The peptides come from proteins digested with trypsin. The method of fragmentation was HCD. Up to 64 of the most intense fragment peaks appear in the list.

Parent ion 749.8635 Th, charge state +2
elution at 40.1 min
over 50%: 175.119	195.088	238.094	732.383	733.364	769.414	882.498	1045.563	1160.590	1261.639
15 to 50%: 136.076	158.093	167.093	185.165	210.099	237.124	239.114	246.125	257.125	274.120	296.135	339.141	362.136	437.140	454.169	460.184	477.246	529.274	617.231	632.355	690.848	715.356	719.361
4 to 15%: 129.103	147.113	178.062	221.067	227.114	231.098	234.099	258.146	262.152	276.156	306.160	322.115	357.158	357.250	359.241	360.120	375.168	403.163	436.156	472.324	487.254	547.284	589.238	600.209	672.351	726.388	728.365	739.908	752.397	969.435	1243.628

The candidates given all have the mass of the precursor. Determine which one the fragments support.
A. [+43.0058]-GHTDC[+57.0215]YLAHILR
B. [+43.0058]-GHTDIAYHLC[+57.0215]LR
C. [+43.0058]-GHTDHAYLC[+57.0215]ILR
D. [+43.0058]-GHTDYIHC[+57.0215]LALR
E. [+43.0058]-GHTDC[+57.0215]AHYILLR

Result: D, [+43.0058]-GHTDYIHC[+57.0215]LALR. b and y ions with a match: 7 for A, 7 for B, 7 for C, 13 for D and 7 for E.

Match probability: 99%
Identified fragments:
769.414  y6
175.119  y1
238.094  b2
1045.563  y8
1261.639  y10
1160.590  y9
882.498  y7
454.169  b4
632.355  y5
210.099  a2
617.231  b5
136.076  Imm-Y
339.141  b3
690.848  y11-H2O²⁺
239.114  int. HT
158.093  y1-NH3
472.324  y4
436.156  b4-H2O
589.238  a5
1243.628  y10-H2O
359.241  y3